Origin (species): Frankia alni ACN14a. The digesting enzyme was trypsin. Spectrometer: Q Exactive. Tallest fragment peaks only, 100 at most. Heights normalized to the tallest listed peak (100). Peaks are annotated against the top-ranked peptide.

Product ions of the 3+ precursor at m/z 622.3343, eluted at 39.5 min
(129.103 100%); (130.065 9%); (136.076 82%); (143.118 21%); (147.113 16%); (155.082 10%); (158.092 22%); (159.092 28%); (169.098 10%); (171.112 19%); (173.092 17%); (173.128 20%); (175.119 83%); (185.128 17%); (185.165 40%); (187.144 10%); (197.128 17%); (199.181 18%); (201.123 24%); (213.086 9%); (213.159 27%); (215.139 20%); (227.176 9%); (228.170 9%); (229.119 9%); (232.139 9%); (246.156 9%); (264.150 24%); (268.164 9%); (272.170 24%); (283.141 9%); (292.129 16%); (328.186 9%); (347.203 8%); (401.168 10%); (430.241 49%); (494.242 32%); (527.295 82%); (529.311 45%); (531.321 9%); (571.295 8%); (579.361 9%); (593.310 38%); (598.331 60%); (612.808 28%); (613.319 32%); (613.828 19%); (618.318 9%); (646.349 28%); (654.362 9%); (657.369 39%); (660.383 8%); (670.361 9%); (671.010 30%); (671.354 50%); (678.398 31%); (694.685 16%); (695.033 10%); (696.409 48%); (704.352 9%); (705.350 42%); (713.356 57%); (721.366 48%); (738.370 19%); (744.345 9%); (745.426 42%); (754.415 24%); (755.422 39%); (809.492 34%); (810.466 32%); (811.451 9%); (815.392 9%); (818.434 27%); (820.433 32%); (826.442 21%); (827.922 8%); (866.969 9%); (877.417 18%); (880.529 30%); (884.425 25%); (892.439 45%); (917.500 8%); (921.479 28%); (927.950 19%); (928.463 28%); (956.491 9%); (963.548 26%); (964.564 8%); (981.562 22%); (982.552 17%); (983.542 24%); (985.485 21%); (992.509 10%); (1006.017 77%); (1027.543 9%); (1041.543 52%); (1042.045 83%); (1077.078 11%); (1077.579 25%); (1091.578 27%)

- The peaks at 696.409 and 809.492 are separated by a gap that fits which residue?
  Delta = 113.083; match: leucine or isoleucine (L/I) (residue mass 113.084).

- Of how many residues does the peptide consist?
  16 residues.

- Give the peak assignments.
  y1: 175.119
y2: 246.156
y3: 347.203
y4: 494.242
y5: 593.310
y6: 721.366
y7: 884.425
y8: 985.485
b6: 696.409
b7: 809.492
b8: 880.529
b9: 981.562
y1-NH3: 158.092
y4-CH4SO: 430.241
y5-CH4SO: 529.311
y6-CH4SO: 657.369
y6-NH3: 704.352
y7-CH4SO: 820.433
y8-CH4SO: 921.479
b6-H2O: 678.398
b9-H2O: 963.548
b9-NH3: 964.564
a2: 215.139
immonium Y: 136.076

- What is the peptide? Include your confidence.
  EIRPVTIATYQVM(+15.99)TAR
Assignment confidence: 99%

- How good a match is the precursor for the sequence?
  With a calculated m/z of 622.3365, the error comes to -3.5 ppm.